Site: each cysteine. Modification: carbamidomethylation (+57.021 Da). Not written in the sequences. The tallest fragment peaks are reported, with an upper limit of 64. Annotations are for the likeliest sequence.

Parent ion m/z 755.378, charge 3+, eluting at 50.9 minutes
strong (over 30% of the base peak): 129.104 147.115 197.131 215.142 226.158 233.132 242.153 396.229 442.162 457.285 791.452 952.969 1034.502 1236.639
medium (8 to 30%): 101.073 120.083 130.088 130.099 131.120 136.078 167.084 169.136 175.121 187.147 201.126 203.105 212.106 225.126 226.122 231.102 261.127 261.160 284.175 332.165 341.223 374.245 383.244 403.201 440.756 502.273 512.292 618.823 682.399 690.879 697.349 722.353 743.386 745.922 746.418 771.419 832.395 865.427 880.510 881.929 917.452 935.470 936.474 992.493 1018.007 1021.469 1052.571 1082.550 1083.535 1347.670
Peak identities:
y1 +K	147.115
y2 +N	261.160
y3 +I	374.245
y13^2+	832.395
y14^2+ +V	881.929
y15^2+ +A	917.452
y16^2+ +A	952.969
y17^2+ +Y	1034.502
y18^3+ +P	722.353
b2 +VP	197.131
b5 +YAA	502.273
y1-18	129.104
y1-17	130.088
a2	169.136
int(PYA)	332.165
int(PYAA)	403.201
immonium F	120.083
immonium Y	136.078
Possible identities:
1) VPYAAVTYFDAERDYEINK: 0.90
PTMs: none
Molecular formula: C104H150N24O33
Explained intensity: 28%
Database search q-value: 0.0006
Protein: Alpha-acetolactate decarboxylase (budA, A0AAW9K7G4)
Location: 73-91
Order not fixed by the main ion series: T7-E16
Apparently also in the isolation window: LQVTVM(+15.99)TIQPNDDIGLEVHK (3+, m/z 756.07): b2 242.153, y2 284.175, b3 341.223, y3 383.244, y4 512.292, y6 682.399, y11 1236.639

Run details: Experimental condition: material: bacterial cells; medium: meat simulation medium; time: exponential growth phase. Protein digestion was performed with trypsin. MS2 spectra: HCD, acquired on Q Exactive HF-X.